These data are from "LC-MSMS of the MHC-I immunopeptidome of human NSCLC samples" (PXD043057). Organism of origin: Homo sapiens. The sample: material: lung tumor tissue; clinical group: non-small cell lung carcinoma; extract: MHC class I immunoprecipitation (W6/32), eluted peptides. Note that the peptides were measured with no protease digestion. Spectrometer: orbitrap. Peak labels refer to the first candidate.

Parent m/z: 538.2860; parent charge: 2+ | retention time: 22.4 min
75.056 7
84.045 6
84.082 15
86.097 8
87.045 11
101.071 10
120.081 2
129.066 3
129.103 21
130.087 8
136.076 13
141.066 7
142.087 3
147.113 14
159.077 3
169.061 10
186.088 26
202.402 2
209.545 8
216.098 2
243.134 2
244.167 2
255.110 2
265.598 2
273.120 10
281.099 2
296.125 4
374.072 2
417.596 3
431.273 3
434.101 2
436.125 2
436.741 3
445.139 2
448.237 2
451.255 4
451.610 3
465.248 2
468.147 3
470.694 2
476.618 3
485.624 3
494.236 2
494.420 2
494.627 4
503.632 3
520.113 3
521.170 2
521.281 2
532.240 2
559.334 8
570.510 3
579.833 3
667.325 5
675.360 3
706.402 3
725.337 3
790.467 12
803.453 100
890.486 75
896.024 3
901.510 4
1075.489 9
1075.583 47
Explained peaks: imm(Q-NH3) 84.045, imm(K-NH3) 84.082, imm(Q) 101.071, imm(F) 120.081, y1-H2O 129.103, y1-NH3 130.087, y1 147.113, b2-NH3 169.061, b2 186.088, int(QS) 216.098, b3-H2O 255.110, b3 273.120, y3 431.273, y7-H2O++ 436.741, y4 559.334, y5 706.402, y6 803.453, y7 890.486
Best match: GQSPFQQRK, almost certain
Molecular formula: C46H74N16O14 | Precursor error: +0.4 ppm | Matched intensity: 59% | Backbone bonds with an ion: 6 of 8 | Source protein: G protein-coupled receptor kinase 6 (GRK6, P43250) | Protein's organism: Homo sapiens | Order not shown by the fragments: G1-Q2, Q7-R8